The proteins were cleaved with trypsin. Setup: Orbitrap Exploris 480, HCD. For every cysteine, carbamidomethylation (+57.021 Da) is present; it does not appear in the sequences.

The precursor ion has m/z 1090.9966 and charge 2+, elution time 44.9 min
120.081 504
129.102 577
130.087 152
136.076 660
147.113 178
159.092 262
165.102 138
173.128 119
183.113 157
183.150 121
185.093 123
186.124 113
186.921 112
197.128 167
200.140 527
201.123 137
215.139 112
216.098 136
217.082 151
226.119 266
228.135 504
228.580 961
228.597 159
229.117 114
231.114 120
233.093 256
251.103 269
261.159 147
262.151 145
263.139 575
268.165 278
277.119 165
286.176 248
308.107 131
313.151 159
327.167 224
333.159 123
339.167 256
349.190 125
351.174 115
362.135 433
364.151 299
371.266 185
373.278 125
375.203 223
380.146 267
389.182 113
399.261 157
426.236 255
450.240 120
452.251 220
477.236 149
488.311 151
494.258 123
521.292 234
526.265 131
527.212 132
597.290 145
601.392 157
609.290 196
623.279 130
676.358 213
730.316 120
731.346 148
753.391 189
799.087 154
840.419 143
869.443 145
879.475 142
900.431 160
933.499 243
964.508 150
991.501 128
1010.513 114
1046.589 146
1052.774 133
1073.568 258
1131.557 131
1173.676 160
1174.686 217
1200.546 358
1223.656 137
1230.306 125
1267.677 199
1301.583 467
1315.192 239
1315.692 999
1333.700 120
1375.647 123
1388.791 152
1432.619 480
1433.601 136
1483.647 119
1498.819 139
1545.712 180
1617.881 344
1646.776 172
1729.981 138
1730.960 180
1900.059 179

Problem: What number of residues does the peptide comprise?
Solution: It contains 18 residues.

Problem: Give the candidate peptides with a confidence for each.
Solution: NIFCTIMTSEDFLDAFEK
Match probability: 99%

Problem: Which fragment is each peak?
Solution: 120.081 [immonium F] | 129.102 [y1-H2O] | 130.087 [y1-NH3] | 147.113 [y1] | 200.140 [a2] | 228.135 [b2] | 375.203 [b3] | 477.236 [y4-NH3] | 494.258 [y4] | 609.290 [y5] | 731.346 [b6-H2O] | 869.443 [y7] | 1200.546 [y10] | 1301.583 [y11] | 1432.619 [y12] | 1545.712 [y13] | 1646.776 [y14]

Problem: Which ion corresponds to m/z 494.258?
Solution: The annotation at m/z 494.258 is y4, which stands for the last 4 residues (AFEK), charge 1+.

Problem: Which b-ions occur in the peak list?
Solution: b2 and b3.

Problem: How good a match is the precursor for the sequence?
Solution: Theoretical m/z 1090.9976; mass error -0.9 ppm.